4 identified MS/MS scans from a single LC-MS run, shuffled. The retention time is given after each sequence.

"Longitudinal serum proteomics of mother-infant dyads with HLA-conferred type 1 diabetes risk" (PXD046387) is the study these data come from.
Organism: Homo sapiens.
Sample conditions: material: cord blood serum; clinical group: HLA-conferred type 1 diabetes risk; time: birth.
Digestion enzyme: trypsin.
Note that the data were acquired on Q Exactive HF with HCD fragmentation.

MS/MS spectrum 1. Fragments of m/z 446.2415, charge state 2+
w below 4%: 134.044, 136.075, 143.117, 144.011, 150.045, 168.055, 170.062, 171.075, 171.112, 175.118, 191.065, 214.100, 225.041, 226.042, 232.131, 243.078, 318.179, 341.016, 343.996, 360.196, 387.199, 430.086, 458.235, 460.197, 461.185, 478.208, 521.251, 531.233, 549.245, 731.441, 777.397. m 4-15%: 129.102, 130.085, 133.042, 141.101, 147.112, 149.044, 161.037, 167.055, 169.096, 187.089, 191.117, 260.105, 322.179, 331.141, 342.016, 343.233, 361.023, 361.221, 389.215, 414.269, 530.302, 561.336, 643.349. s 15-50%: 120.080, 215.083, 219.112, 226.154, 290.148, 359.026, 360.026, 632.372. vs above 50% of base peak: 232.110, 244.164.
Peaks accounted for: y1 147.112, y2 244.164, y3 343.233, y4 414.269, y5 561.336, y6 632.372, y7 731.441, b2 260.105, b3 331.141, b4 478.208, b5 549.245, y1-H2O 129.102, y1-NH3 130.085, y2-H2O 226.154, b4-H2O 460.197, b5-H2O 531.233, a1 133.042, a2 232.110, a5 521.251, internal VA-CO 143.117, internal VA 171.112, internal AF-CO 191.117, internal AF 219.112, internal AFA 290.148, internal VAF 318.179, internal VAFA 389.215, imm(F) 120.080, a1 M+1 134.044
Interpretation: C[Carbamidomethyl]VAFAVPK
Certainty: firm
Elution time: 25.8 minutes

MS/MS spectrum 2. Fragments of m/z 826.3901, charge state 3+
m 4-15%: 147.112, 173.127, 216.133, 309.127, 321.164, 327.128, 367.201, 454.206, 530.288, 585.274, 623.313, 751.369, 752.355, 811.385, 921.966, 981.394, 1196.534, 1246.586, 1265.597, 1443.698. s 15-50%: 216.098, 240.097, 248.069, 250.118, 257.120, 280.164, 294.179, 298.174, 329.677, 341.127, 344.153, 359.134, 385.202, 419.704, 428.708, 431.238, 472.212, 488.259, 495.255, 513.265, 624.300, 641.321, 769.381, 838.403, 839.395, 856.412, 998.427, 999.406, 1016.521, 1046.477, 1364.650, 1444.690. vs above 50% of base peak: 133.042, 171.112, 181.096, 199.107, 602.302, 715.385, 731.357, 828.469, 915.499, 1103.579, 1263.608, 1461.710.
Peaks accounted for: y1 147.112, y2 294.179, y3 431.238, y4 488.259, y5 602.302, y6 715.385, y7 828.469, y8 915.499, y10 1103.579, y11 1263.608, y12 1364.650, y13 1461.710, y13++ 731.357, b2 199.107, b3 298.174, b4 385.202, b5 513.265, b6 641.321, b7 769.381, b8 856.412, y5-NH3 585.274, y11-NH3 1246.586, y13-H2O 1443.698, y13-NH3 1444.690, b2-H2O 181.096, b3-H2O 280.164, b5-H2O 495.255, b6-H2O 623.313, b6-NH3 624.300, b7-H2O 751.369, b7-NH3 752.355, b8-H2O 838.403, b9-H2O 998.427, b9-NH3 999.406, b11-H2O 1196.534, a2 171.112, internal SQ 216.098, internal SC[Carbamidomethyl] 248.069, internal NGH 309.127, internal C[Carbamidomethyl]PT-H2O 341.127, internal SQQ 344.153, internal C[Carbamidomethyl]PT 359.134, internal SQQQ 472.212, imm(C(cam)) 133.042
Interpretation: PTVSQQQSC[Carbamidomethyl]PTC[Carbamidomethyl]STSLLNGHFK
Certainty: firm
Elution time: 25.9 minutes

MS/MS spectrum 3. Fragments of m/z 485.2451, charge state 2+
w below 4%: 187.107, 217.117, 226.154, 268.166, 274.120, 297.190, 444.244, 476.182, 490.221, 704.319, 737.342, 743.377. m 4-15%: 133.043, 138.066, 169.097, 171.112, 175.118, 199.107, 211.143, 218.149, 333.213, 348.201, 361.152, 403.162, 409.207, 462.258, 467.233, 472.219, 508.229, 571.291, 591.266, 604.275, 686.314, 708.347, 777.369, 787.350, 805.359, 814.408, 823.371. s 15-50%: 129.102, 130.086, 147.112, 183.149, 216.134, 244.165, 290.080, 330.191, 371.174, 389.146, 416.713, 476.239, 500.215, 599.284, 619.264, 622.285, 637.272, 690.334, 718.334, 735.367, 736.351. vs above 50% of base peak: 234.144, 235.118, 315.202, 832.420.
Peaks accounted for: y1 147.112, y2 234.144, y3 333.213, y4 462.258, y5 622.285, y6 735.367, y7 832.420, y7++ 416.713, b2 235.118, b3 348.201, b4 508.229, b5 637.272, b7 823.371, y1-H2O 129.102, y1-NH3 130.086, y2-H2O 216.134, y2-NH3 217.117, y3-H2O 315.202, y4-H2O 444.244, y5-H2O 604.275, y7-H2O 814.408, b3-H2O 330.191, b4-H2O 490.221, b5-H2O 619.264, b6-H2O 718.334, b7-H2O 805.359, prec-H2O++ 476.239, internal VS-H2O 169.097, internal PI-CO 183.149, internal VS 187.107, internal PI 211.143, internal IC[Carbamidomethyl] 274.120, internal C[Carbamidomethyl]E 290.080, internal PIC[Carbamidomethyl] 371.174, internal C[Carbamidomethyl]EV 389.146, internal IC[Carbamidomethyl]E 403.162, internal C[Carbamidomethyl]EVS 476.182, internal PIC[Carbamidomethyl]E 500.215, internal PIC[Carbamidomethyl]EV 599.284, internal PIC[Carbamidomethyl]EVS 686.314, imm(C(cam)) 133.043
Interpretation: HPIC[Carbamidomethyl]EVSK
Certainty: firm
Elution time: 8.2 minutes

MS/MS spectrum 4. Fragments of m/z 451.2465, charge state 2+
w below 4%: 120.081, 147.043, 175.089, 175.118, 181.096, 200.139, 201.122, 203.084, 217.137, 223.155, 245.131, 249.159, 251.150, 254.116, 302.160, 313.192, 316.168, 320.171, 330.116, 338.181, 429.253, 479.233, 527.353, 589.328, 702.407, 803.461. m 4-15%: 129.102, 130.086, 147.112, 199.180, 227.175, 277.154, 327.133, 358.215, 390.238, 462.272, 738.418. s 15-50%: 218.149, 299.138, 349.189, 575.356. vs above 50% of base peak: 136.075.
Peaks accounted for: y1 147.112, y2 218.149, y3 349.189, y4 462.272, y5 575.356, y6 738.418, b2 327.133, y1-H2O 129.102, y1-NH3 130.086, y2-H2O 200.139, y2-NH3 201.122, a2 299.138, internal MA-CO 175.089, internal LI-CO 199.180, internal MA 203.084, internal IM-CO 217.137, internal LI 227.175, internal IM 245.131, internal YL-CO 249.159, internal YL 277.154, internal IMA 316.168, internal LIM 358.215, internal YLI 390.238, internal LIMA 429.253, imm(Y) 136.075
Interpretation: YYLIMAK
Certainty: firm
Elution time: 28.8 minutes